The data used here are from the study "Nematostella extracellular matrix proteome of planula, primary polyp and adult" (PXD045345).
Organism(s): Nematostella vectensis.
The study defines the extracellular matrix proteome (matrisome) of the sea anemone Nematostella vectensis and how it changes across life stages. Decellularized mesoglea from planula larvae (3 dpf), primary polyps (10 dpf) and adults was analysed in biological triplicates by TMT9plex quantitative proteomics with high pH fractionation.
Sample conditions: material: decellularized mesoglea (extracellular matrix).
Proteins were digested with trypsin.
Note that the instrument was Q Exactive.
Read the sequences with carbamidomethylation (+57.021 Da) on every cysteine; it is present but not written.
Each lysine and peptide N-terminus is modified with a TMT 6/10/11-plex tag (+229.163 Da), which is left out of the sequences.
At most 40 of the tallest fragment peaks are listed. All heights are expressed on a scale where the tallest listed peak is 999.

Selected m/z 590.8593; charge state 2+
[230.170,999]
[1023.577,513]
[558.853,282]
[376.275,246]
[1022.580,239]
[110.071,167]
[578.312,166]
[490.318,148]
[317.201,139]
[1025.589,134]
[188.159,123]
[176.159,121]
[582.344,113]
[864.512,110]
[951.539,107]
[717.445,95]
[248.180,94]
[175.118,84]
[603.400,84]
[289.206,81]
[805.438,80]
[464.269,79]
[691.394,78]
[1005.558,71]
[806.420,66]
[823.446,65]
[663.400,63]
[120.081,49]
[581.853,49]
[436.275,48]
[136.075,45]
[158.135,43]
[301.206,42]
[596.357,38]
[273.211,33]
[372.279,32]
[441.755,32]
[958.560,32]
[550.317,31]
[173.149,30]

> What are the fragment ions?
376.275 → y1
603.400 → y4
717.445 → y5
864.512 → y6
317.201 → b1
464.269 → b2
578.312 → b3
805.438 → b6
289.206 → a1
436.275 → a2
550.317 → a3
581.853 → p-H2O++
582.344 → p-NH3++
120.081 → immonium F
230.170 → tag ion

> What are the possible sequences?
SFNGVAK
Chance of being right: 90%
Lower-ranked matches: -

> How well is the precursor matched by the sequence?
+1.9 ppm, based on a calculated m/z of 590.8582.

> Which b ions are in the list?
b1, b2, b3 and b6.

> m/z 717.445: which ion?
m/z 717.445 is assigned as y5, that is, the last 5 residues (NGVAK), charge 1+.